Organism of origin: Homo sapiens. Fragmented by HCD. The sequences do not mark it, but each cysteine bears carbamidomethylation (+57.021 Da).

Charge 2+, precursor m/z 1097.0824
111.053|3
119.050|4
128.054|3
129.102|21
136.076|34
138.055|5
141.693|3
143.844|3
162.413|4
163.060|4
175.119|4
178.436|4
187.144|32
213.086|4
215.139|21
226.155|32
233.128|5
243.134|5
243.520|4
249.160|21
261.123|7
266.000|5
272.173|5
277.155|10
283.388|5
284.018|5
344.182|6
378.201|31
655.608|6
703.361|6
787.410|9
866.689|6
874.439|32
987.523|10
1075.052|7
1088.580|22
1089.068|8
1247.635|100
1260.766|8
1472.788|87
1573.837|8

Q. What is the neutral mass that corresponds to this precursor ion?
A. The neutral mass is 2192.150 Da, from (m/z − 1.00728) × 2.

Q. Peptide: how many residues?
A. Peptide length = 19 residues.

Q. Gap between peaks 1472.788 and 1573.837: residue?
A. Between the peaks lies a gap of 101.049, matching threonine (T), for which the residue mass is 101.048.

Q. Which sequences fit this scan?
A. TLYLETPKPYISSSNLNPR - very high

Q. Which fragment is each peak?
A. 1247.635 y11; 1472.788 y13; 136.076 immonium Y; 874.439 y8; 187.144 a2; 226.155 internal PK; 378.201 b3; 215.139 b2; 249.160 internal LY-CO; 987.523 y9; 277.155 internal LY; 787.410 y7; 1573.837 y14; 261.123 internal PY; 703.361 b6-H2O; 344.182 internal LET; 243.134 internal LE; 233.128 internal PY-CO; 272.173 y2; 175.119 y1